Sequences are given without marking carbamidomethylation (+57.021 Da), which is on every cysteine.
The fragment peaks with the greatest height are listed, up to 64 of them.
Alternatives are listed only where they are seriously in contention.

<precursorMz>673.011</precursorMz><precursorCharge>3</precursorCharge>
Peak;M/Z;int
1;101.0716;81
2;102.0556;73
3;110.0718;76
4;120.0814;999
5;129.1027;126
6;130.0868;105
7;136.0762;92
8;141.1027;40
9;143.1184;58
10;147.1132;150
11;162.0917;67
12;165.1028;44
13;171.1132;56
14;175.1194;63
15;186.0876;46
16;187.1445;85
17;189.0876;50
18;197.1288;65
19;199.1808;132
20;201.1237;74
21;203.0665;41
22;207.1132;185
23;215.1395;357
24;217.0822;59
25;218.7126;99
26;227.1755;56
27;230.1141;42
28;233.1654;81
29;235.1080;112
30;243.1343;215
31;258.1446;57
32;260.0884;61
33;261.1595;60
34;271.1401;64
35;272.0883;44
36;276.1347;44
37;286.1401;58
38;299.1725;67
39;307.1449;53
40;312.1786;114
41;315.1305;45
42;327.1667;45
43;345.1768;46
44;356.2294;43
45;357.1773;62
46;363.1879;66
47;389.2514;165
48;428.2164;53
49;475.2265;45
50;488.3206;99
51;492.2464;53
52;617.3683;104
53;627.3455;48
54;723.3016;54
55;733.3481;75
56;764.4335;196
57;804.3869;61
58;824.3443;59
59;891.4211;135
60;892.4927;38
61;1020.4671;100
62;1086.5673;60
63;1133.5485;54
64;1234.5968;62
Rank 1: IENALK(+114.04)TIESANQQTDK - 0.99
PTMs: a diglycine remnant of ubiquitin on K6
Calculated monoisotopic mass: 2016.0124 Da
Intensity explained: 32%
Bond coverage: 11 of 16
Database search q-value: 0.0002
Protein match: Signal recognition particle subunit SRP72 (SRP72, O76094)
Observed mass: 2016.011 Da
Interpreted peaks: 101.0716: Q immonium; 102.0556: E immonium; 129.1027: y1-H2O; 130.0868: y1-NH3; 147.1132: y1; 215.1395: a2; 243.1343: b2; 299.1725: int. NAL; 315.1305: int. ENA; 345.1768: y3-H2O; 357.1773: b3; 363.1879: y3; 428.2164: b4; 733.3481: y6; 804.3869: y7; 891.4211: y8; 1020.4671: y9; 1133.5485: y10; 1234.5968: y11

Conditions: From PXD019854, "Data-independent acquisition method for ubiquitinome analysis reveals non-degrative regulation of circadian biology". Organism of origin: Homo sapiens. Sample details: strain: U2OS; material: cells; treatment: MG132 (proteasome inhibitor); dose: 10 µM; time: 4 h; medium: DMEM with 10% fetal bovine serum; extract: diGly (K-ε-GG) antibody enrichment; fraction: pool P1. Digestion: trypsin. Fragmentation was carried out by HCD, with Q Exactive as the instrument.